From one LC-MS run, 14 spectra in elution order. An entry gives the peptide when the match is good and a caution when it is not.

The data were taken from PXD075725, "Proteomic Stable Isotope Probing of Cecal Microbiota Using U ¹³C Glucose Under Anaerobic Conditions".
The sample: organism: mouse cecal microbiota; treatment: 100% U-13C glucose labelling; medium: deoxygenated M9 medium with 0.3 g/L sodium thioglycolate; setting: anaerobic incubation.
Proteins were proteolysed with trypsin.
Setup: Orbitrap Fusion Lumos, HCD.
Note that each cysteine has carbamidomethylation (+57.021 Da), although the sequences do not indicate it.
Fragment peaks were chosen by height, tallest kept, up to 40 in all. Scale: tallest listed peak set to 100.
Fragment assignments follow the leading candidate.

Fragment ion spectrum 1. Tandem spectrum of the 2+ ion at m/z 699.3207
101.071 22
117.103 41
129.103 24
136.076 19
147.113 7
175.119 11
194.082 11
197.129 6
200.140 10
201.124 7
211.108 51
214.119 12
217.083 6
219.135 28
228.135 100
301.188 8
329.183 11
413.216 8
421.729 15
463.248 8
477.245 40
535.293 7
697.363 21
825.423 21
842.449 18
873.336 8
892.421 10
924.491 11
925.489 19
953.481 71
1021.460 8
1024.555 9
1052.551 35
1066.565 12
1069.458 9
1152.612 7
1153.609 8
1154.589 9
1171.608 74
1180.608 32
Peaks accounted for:
- y1, 175.119
- y7, 892.421
- y8, 1021.460
- b2, 214.119
- imm. Y, 136.076
Candidate: VNYEEMEEKAR
Certainty: high
Other contenders: n/a
PTMs: none; Elemental formula: C58H92N16O22S; Theoretical neutral mass: 1396.6293 Da; Neutral mass: 1396.627 Da

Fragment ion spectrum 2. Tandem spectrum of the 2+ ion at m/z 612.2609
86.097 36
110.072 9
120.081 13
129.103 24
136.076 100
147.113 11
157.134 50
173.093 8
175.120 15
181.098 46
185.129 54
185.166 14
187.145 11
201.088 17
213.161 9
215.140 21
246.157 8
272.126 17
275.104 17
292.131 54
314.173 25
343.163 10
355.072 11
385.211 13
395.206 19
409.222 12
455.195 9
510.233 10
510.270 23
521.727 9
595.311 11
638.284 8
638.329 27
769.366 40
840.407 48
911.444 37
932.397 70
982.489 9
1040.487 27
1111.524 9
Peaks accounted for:
- y1, 175.120
- y3, 395.206
- y4, 510.233
- y7, 932.397
- b2, 292.131
- b3, 455.195
- y8-H2O++, 521.727
- b2-NH3, 275.104
- imm. Y, 136.076
Candidate: YQYMQDYGR
Certainty: very high
Other contenders: n/a
PTMs: none; Elemental formula: C54H74N14O17S; Theoretical neutral mass: 1222.5077 Da; Neutral mass: 1222.507 Da
Another precursor seems to contribute: LAEAAMQTYAR [z=2] - b2 185.129, y2 246.157, b3 314.173, b4 385.211, y3 409.222, y4 510.270, y5 638.329, y6 769.366, y7 840.407, y8 911.444, y9 1040.487, y10 1111.524

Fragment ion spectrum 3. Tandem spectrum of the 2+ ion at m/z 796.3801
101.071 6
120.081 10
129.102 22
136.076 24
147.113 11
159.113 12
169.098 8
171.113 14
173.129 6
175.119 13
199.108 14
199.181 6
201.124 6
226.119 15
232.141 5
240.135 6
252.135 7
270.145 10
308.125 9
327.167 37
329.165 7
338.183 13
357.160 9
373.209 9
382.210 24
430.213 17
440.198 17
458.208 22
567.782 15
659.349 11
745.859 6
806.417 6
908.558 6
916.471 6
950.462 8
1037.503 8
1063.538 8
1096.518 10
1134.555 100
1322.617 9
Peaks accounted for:
- y1, 175.119
- y2, 232.141
- y7, 659.349
- y8, 806.417
- y10, 950.462
- y11, 1037.503
- y12, 1134.555
- y12++, 567.782
- y14, 1322.617
- y16++, 745.859
- b2, 199.108
- b3, 270.145
- b4, 327.167
- b5, 458.208
- b3-H2O, 252.135
- b5-H2O, 440.198
- a2, 171.113
- a5, 430.213
- int PA, 169.098
- int PAG, 226.119
- int PAGM, 357.160
- imm. F, 120.081
Candidate: TPAGMPSGSFGPTTAGR
Certainty: very high
Other contenders: n/a
PTMs: none; Elemental formula: C67H106N20O23S; Theoretical neutral mass: 1590.7460 Da; Neutral mass: 1590.746 Da

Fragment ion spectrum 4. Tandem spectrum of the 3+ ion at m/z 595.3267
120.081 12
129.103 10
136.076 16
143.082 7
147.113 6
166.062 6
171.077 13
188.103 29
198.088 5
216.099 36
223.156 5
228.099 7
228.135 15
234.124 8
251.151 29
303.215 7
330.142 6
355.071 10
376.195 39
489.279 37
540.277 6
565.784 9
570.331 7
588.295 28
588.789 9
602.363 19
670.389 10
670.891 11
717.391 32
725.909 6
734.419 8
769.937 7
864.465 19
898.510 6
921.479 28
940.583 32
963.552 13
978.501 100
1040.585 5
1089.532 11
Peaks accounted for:
- y2, 303.215
- y8, 898.510
- y10, 1040.585
- y11++, 570.331
- y13++, 670.389
- y14++, 734.419
- y15++, 769.937
- y14-NH3++, 725.909
- b3-H2O, 228.099
- y13++ isotope, 670.891
Candidate: GSTAQSIVAAGLVNPDKR
Certainty: high
Other contenders: n/a
PTMs: none; Elemental formula: C75H130N24O26; Theoretical neutral mass: 1782.9588 Da; Neutral mass: 1782.958 Da

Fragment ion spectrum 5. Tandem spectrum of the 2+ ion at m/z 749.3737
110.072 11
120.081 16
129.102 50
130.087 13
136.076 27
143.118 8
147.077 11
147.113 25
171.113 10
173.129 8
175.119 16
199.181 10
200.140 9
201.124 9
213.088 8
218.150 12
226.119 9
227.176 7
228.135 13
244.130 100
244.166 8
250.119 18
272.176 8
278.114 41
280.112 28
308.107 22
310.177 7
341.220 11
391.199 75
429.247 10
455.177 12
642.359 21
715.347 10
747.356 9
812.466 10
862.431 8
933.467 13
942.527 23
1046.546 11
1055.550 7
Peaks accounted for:
- y1, 147.113
- y2, 218.150
- y9, 942.527
- b2, 308.107
- b3, 455.177
- y1-H2O, 129.102
- y1-NH3, 130.087
- y2-H2O, 200.140
- y2-NH3, 201.124
- a2, 280.112
- imm. F, 120.081
Candidate: CFFTPDKAAEIAK
Certainty: high
Other contenders: n/a
PTMs: only the fixed ones; Elemental formula: C68H104N16O20S; Theoretical neutral mass: 1496.7334 Da; Neutral mass: 1496.733 Da

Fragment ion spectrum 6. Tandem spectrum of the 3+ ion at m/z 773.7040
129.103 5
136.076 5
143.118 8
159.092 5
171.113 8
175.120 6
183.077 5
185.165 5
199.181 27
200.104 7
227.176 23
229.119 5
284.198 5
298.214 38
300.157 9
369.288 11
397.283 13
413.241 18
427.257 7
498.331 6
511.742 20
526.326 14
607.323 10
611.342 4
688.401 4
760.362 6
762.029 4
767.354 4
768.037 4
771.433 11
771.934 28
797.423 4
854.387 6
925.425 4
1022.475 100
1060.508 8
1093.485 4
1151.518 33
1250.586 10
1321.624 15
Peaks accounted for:
- y1, 175.120
- y4, 611.342
- y5, 797.423
- y16++, 1060.508
- b2, 200.104
- b2-NH3, 183.077
- precursor-NH3+++, 768.037
- imm. Y, 136.076
- imm. W, 159.092
Candidate: AQEEEKKAVECGYWHLWR
Certainty: low
Other contenders: n/a
Neutral mass: 2318.090 Da

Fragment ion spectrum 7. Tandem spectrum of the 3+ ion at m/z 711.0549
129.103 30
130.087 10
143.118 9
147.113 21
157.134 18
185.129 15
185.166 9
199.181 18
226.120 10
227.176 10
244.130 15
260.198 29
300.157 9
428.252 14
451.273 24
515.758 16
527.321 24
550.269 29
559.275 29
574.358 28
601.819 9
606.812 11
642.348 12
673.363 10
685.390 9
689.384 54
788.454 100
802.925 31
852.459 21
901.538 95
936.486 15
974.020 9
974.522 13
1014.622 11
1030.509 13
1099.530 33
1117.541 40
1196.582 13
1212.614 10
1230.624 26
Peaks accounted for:
- y1, 147.113
- y2, 260.198
- y5, 574.358
- y6, 689.384
- y7, 788.454
- y8, 901.538
- y8++, 451.273
- y9, 1014.622
- y12++, 673.363
- y15++, 802.925
- y16++, 852.459
- y18++, 974.020
- b2, 185.129
- b3, 300.157
- b4, 428.252
- b5, 527.321
- b7, 685.390
- b10, 1030.509
- b10++, 515.758
- b11, 1117.541
- b11++, 559.275
- b12, 1230.624
- b18++, 936.486
- y1-H2O, 129.103
- y1-NH3, 130.087
- b11-H2O, 1099.530
- b11-H2O++, 550.269
- b12-H2O, 1212.614
- b12-H2O++, 606.812
- a2, 157.134
- int II-CO, 199.181
- int II, 227.176
- int DK, 244.130
- y18++ isotope, 974.522
Candidate: LADKVSATEDSIIVDGKEIK
Certainty: very high
Other contenders: n/a
PTMs: none; Elemental formula: C92H159N23O34; Theoretical neutral mass: 2130.1420 Da; Neutral mass: 2130.143 Da

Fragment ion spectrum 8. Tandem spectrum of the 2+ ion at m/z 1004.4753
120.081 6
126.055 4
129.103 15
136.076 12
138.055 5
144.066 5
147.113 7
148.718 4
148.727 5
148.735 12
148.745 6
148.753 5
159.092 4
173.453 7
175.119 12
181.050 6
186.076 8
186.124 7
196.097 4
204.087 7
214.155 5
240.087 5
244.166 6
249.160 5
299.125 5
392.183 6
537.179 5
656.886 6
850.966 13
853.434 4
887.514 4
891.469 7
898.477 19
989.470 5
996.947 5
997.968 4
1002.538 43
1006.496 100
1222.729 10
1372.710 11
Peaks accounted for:
- y1, 175.119
- y12, 1372.710
- b4, 537.179
- imm. F, 120.081
Candidate: CDFNVPLKNGEITDETR
Certainty: low
Other contenders: n/a
Neutral mass: 2006.936 Da

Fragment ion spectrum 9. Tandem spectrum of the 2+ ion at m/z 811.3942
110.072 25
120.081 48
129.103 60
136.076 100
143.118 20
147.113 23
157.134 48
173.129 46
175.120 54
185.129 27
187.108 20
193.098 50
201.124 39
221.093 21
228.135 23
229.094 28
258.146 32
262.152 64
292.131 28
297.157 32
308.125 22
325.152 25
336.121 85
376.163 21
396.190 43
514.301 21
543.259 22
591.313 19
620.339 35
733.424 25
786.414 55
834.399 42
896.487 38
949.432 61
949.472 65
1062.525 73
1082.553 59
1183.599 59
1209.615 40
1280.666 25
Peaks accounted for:
- y1, 175.120
- y2, 262.152
- y5, 591.313
- y7, 834.399
- y8, 949.432
- b2, 185.129
- b4-NH3, 396.190
- b5-NH3, 543.259
- a2, 157.134
- int NNF, 376.163
- imm. F, 120.081
Candidate: ALNNFIDNETLDSR
Certainty: very high
Other contenders: n/a
PTMs: none; Elemental formula: C68H108N20O26; Theoretical neutral mass: 1620.7744 Da; Neutral mass: 1620.774 Da

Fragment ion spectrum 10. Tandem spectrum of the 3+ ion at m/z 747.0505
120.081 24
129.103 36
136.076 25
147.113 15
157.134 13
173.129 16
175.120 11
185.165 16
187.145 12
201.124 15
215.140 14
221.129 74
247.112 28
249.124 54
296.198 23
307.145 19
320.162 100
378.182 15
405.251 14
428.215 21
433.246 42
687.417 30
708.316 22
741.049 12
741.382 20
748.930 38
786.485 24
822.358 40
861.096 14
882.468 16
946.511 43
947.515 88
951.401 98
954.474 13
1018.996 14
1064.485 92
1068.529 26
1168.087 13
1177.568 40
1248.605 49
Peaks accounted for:
- y1, 175.120
- y6, 687.417
- y7, 786.485
- y16++, 882.468
- y17++, 946.511
- precursor-H2O+++, 741.049
- precursor-NH3+++, 741.382
- imm. Y, 136.076
Candidate: MTDKAEATEAYNKVSALLQR
Certainty: high
Other contenders: n/a
PTMs: none; Elemental formula: C95H159N27O33S; Theoretical neutral mass: 2238.1314 Da; Neutral mass: 2238.130 Da

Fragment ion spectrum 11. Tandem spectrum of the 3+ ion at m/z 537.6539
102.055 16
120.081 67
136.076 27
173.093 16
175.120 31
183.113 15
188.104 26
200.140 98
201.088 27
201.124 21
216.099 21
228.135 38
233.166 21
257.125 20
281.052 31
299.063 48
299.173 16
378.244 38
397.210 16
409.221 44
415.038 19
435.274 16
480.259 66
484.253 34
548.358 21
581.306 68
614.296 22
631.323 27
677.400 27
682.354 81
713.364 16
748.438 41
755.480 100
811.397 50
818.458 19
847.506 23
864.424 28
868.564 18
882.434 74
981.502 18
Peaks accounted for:
- y1, 175.120
- y6, 755.480
- y6++, 378.244
- y7, 868.564
- b2, 216.099
- a2, 188.104
- imm. E, 102.055
Candidate: NTLDLSVIPIIKER
Certainty: high
Other contenders: n/a
PTMs: none; Elemental formula: C72H127N19O22; Theoretical neutral mass: 1609.9403 Da; Neutral mass: 1609.940 Da
Another precursor seems to contribute: NLANAFVAETTAYAR [z=3] - b2 228.135, b3 299.173, y3 409.221, y4 480.259, b5 484.253, y5 581.306, b6 631.323, y6 682.354, y7 811.397, y8 882.434, y9 981.502

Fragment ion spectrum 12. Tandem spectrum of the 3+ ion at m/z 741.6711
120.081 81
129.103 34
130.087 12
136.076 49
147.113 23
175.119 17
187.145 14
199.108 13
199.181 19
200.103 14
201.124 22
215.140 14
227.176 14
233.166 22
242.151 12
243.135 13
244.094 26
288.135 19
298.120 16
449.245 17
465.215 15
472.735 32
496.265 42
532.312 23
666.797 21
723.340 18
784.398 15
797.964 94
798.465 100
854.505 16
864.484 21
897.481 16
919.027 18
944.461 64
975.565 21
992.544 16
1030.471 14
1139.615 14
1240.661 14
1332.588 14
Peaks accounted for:
- y1, 175.119
- y4, 496.265
- y8, 944.461
- y8++, 472.735
- y12, 1332.588
- y12++, 666.797
- y13++, 723.340
- b2-H2O, 298.120
- a2, 288.135
- imm. F, 120.081
- imm. Y, 136.076
Candidate: EWFDSLIGDSEPTSYPHSR
Certainty: high
Other contenders: n/a
PTMs: none; Elemental formula: C99H139N25O34; Theoretical neutral mass: 2221.9916 Da; Neutral mass: 2221.991 Da

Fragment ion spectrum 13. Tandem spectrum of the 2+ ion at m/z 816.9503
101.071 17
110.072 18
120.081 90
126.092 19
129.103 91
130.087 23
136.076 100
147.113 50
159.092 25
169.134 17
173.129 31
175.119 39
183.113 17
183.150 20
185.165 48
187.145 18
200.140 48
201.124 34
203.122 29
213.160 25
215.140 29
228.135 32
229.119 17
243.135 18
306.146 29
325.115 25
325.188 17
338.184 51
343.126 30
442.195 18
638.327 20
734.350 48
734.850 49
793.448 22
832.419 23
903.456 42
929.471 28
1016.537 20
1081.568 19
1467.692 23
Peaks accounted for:
- y1, 147.113
- y6, 793.448
- b2, 228.135
- y1-H2O, 129.103
- y1-NH3, 130.087
- a2, 200.140
- imm. Q, 101.071
- imm. Y, 136.076
Candidate: NLNGLNTIYEIQLK
Certainty: low
Other contenders: n/a
Neutral mass: 1631.886 Da

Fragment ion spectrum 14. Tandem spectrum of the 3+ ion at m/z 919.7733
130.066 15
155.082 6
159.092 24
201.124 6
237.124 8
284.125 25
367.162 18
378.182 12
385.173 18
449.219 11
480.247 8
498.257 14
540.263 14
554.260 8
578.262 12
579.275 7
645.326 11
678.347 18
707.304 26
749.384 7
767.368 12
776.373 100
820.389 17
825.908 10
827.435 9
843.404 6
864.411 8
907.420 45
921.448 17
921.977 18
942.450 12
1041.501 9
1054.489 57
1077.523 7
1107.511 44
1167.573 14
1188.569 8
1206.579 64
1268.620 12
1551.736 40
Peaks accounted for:
- y3, 378.182
- y4, 449.219
- y5, 578.262
- y6, 707.304
- y7, 820.389
- y8, 907.420
- y9, 1054.489
- y10, 1167.573
- y11, 1268.620
- y14, 1551.736
- y14++, 776.373
- y15++, 825.908
- b5, 579.275
- b6, 678.347
- b7, 749.384
- b8, 864.411
- b10, 1107.511
- b10++, 554.260
- b11, 1206.579
- y2-NH3, 201.124
- y14-H2O++, 767.368
- b11-H2O, 1188.569
- a2, 237.124
- int PG, 155.082
- int PGE, 284.125
- int PGET, 385.173
- int PGETL, 498.257
- int PGETLF, 645.326
- imm. W, 159.092
Candidate: TYDKAVADGWVPGETLFSIEEACAK
Certainty: very high
Other contenders: n/a
PTMs: only the fixed ones; Elemental formula: C123H185N29O41S; Theoretical neutral mass: 2756.3003 Da; Neutral mass: 2756.298 Da